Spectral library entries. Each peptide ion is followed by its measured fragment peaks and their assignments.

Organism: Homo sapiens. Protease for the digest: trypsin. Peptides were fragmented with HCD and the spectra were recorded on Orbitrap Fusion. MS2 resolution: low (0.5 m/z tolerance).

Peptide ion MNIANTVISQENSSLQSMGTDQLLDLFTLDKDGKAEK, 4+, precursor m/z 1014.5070
- 129.14 : 243 [y1-H2O+]
- 136.15 : 176
- 159.09 : 171
- 185.24 : 176
- 199.23 : 172
- 201.16 : 174
- 216.12 : 184
- 233.16 : 165
- 242.15 : 197
- 244.23 : 168
- 246.09 : 560 [b2+]
- 345.22 : 149
- 359.20 : 321 [b3+]
- 413.28 : 138 [b4-NH3+]
- 430.35 : 147 [b4+]
- 502.35 : 139 [y9++]
- 532.39 : 207 [y5+]
- 533.37 : 162
- 544.20 : 153 [b5+]
- 546.40 : 161
- 586.42 : 177
- 646.49 : 187
- 647.45 : 146
- 726.31 : 280 [b7-H2O+]
- 727.44 : 389 [b7-NH3+]
- 728.40 : 290
- 744.44 : 234 [b7+]
- 745.54 : 243 [b14++]
- 796.39 : 243
- 813.50 : 196
- 840.40 : 312 [b8-NH3+]
- 841.38 : 170 [b8-NH3+ isotope]
- 856.36 : 155 [y23+++]
- 857.60 : 200 [b8+]
- 886.65 : 161
- 917.76 : 235 [y16++]
- 926.59 : 133 [b9-H2O+]
- 928.70 : 136
- 947.65 : 135
- 961.64 : 223
- 1025.79 : 247 [y18++]
- 1054.23 : 873 [y19++ or b20++]
- 1055.22 : 707
- 1056.30 : 316
- 1104.67 : 303 [y10+]
- 1105.69 : 196 [y10+ isotope]
- 1119.90 : 567 [y20++]
- 1120.69 : 253
- 1163.32 : 999 [y21++]
- 1164.23 : 939
- 1210.78 : 223
- 1218.91 : 553
- 1219.78 : 277
- 1227.86 : 579
- 1228.87 : 294
- 1283.92 : 458 [y23++]
- 1315.81 : 198 [b12+]
- 1327.01 : 161 [y24++]
- 1327.95 : 368
- 1328.82 : 279
- 1331.78 : 157
- 1371.19 : 151 [y25++]
- 1427.81 : 139 [y26++]
- 1428.88 : 264
Est. probability: 99%